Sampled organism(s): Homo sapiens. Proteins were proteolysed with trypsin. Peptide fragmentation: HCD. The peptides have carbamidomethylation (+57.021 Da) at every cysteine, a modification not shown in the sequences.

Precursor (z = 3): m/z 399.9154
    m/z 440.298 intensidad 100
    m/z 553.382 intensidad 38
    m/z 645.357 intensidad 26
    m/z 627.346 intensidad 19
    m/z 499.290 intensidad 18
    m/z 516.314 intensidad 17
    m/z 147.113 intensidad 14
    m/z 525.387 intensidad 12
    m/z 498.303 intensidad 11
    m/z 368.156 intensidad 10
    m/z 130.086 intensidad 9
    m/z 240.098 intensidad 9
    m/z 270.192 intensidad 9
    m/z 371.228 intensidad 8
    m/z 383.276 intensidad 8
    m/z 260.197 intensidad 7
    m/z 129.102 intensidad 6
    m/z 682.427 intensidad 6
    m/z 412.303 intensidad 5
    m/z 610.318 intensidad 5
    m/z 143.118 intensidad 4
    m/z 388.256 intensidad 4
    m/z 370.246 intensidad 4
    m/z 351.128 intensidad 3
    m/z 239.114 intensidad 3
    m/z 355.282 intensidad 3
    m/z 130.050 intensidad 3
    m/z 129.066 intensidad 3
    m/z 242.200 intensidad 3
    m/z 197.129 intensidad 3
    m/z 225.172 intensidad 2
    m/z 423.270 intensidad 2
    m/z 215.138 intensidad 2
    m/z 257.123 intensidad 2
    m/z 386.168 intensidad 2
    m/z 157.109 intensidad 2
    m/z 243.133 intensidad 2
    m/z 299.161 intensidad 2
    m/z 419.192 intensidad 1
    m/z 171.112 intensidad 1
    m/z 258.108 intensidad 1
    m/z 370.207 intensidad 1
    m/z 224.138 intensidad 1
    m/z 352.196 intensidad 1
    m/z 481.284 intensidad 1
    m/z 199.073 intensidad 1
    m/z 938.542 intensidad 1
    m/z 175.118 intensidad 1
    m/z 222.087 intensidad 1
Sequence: RILGLEQQLK
Match confidence: almost certain
PTMs: none
Chemical formula: C53H96N16O15
Precursor error: +0.2 ppm
Backbone bonds with an ion: 8 of 9
Labelled peaks: 147.11 y1 | 260.20 y2 | 388.26 y3 | 516.31 y4 | 645.36 y5 | 270.19 b2 | 383.28 b3 | 440.30 b4 | 553.38 b5 | 682.43 b6 | 938.54 b8 | 129.10 y1-H2O | 130.09 y1-NH3 | 370.25 y3-H2O | 371.23 y3-NH3 | 498.30 y4-H2O | 499.29 y4-NH3 | 627.35 y5-H2O | 423.27 b4-NH3 | 242.20 a2 | 355.28 a3 | 412.30 a4 | 525.39 a5 | 143.12 internal-LG-CO | 171.11 internal-LG | 215.14 internal-LE-CO | 240.10 internal-EQ-H2O | 243.13 internal-LE | 257.12 internal-QQ | 258.11 internal-EQ | 368.16 internal-EQQ-H2O | 370.21 internal-QQL | 386.17 internal-EQQ